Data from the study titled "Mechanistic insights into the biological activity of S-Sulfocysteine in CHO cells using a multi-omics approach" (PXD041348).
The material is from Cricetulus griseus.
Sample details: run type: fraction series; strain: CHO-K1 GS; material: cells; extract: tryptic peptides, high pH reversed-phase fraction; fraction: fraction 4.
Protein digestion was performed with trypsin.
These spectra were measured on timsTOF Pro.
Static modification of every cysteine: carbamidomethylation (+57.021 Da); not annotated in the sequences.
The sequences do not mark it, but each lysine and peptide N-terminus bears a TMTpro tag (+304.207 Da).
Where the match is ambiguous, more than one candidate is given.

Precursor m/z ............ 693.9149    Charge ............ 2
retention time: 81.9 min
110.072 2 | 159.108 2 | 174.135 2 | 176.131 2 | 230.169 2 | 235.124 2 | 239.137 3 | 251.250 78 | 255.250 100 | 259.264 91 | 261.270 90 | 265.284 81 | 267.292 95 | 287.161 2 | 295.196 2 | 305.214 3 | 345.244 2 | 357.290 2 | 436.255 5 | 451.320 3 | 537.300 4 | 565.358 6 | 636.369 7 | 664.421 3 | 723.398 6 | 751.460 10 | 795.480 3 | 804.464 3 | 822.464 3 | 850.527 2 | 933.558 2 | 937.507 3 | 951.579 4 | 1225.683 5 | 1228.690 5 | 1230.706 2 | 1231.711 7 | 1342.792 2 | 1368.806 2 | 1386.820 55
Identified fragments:
intact tag: 305.214
b1: 436.255
y1: 451.320
b2: 537.300
y2: 565.358
b3: 636.369
y3: 664.421
b4: 723.398
y4: 751.460
b5-H2O: 804.464
b5: 822.464
y5: 850.527
y6-H2O: 933.558
y6: 951.579
parent: 1386.820
Top hit: MTVSVNK, high
PTMs: only the fixed ones; Intensity explained: 16%; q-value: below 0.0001; Taxon: Cricetulus griseus; Precursor neutral mass: 1385.815 Da; Stretches of unproven order: none